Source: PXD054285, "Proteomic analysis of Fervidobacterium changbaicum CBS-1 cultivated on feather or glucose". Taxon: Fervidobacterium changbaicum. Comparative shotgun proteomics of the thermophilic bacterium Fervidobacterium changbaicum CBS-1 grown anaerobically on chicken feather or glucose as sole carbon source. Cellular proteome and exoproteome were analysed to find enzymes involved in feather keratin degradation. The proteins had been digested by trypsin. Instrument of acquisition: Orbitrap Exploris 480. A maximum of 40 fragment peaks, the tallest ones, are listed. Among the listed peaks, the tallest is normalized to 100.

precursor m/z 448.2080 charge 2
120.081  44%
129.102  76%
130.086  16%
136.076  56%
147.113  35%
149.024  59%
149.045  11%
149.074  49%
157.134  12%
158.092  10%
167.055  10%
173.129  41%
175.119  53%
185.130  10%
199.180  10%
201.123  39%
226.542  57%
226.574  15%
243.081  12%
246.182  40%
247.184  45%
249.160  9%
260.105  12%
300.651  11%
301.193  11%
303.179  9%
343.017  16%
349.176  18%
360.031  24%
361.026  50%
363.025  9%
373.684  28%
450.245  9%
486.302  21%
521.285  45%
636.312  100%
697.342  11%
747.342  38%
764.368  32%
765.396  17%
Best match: MQDAFQR (0.99)
Mods: none | Formula: C37H58N12O12S | Monoisotopic mass: 894.4018 Da | Precursor error: -0.4 ppm | Share of listed intensity explained: 34% | Backbone bonds with an ion: 6 of 6 | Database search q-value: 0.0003 | Protein match: Vitamin B12-dependent ribonucleotide reductase (CBS1_01785, A0ABX5QQ49) | Termini: one end was not made by the enzyme | Stretches of unproven order: none
Peak labels:
m/z 120.08: F immonium
m/z 158.09: y1-NH3
m/z 175.12: y1
m/z 243.08: b2-NH3
m/z 260.11: b2
m/z 303.18: y2
m/z 373.68: y6-H2O^2
m/z 450.25: y3
m/z 521.29: y4
m/z 636.31: y5
m/z 747.34: y6-NH3
m/z 764.37: y6